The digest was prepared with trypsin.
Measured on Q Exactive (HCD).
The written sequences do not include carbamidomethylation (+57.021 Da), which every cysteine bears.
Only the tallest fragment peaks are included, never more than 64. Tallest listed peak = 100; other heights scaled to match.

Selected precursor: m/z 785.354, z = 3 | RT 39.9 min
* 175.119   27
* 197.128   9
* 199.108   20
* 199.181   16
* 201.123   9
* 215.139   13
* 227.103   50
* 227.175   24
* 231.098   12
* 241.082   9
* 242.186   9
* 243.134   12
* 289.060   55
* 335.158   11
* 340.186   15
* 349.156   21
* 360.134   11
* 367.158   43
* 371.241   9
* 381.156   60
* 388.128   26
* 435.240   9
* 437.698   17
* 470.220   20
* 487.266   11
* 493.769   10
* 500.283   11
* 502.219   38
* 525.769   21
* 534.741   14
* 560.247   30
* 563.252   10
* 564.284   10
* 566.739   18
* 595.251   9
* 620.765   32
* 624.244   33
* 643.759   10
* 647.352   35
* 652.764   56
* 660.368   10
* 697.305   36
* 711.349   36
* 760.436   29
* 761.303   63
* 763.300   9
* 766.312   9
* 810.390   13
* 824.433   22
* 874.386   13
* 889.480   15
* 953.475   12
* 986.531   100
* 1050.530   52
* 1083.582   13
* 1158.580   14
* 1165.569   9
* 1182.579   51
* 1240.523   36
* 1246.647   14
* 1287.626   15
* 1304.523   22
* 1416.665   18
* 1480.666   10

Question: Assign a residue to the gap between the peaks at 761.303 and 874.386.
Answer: The gap comes to 113.083. The residue that fits is leucine or isoleucine (L/I), residue mass 113.084.

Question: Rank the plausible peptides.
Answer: (ac)-M(ox)RYDHIEEGDPEIFELM(ox)R
P(correct): 99%

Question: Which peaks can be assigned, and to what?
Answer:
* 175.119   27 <y(1)>
* 197.128   9 <?>
* 199.108   20 <?>
* 199.181   16 <?>
* 201.123   9 <?>
* 215.139   13 <?>
* 227.103   50 <?>
* 227.175   24 <?>
* 231.098   12 <?>
* 241.082   9 <?>
* 242.186   9 <?>
* 243.134   12 <?>
* 289.060   55 <?>
* 335.158   11 <?>
* 340.186   15 <internal PEI>
* 349.156   21 <?>
* 360.134   11 <?>
* 367.158   43 <?>
* 371.241   9 <y(3)-CH4SO>
* 381.156   60 <b(5)²⁺>
* 388.128   26 <?>
* 435.240   9 <y(3)>
* 437.698   17 <b(6)²⁺>
* 470.220   20 <?>
* 487.266   11 <?>
* 493.769   10 <y(8)-CH4SO²⁺>
* 500.283   11 <y(4)-CH4SO>
* 502.219   38 <b(7)²⁺>
* 525.769   21 <y(8)²⁺>
* 534.741   14 <?>
* 560.247   30 <b(4)-CH4SO>
* 563.252   10 <?>
* 564.284   10 <y(4)>
* 566.739   18 <b(8)²⁺>
* 595.251   9 <b(9)²⁺>
* 620.765   32 <?>
* 624.244   33 <b(4)>
* 643.759   10 <b(10)-H2O²⁺>
* 647.352   35 <y(5)-CH4SO>
* 652.764   56 <b(10)²⁺>
* 660.368   10 <?>
* 697.305   36 <b(5)-CH4SO>
* 711.349   36 <y(5)>
* 760.436   29 <y(6)-CH4SO>
* 761.303   63 <b(5)>
* 763.300   9 <?>
* 766.312   9 <?>
* 810.390   13 <b(6)-CH4SO>
* 824.433   22 <y(6)>
* 874.386   13 <b(6)>
* 889.480   15 <y(7)-CH4SO>
* 953.475   12 <y(7)>
* 986.531   100 <y(8)-CH4SO>
* 1050.530   52 <y(8)>
* 1083.582   13 <?>
* 1158.580   14 <y(10)-CH4SO>
* 1165.569   9 <?>
* 1182.579   51 <?>
* 1240.523   36 <b(10)-CH4SO>
* 1246.647   14 <?>
* 1287.626   15 <y(11)-CH4SO>
* 1304.523   22 <b(10)>
* 1416.665   18 <y(12)-CH4SO>
* 1480.666   10 <y(12)>

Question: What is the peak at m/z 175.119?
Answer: mz=175.119; ion=y(1); description=the last residue (R), charge 1+

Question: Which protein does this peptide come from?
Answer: Serine hydroxymethyltransferase (glyA, B5Y8G6, Coprothermobacter proteolyticus), residues 1 to 18.

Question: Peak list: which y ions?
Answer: y1, y3, y4, y5, y6, y7, y8 and y12.

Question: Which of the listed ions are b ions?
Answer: b4, b5, b6, b7, b8, b9 and b10.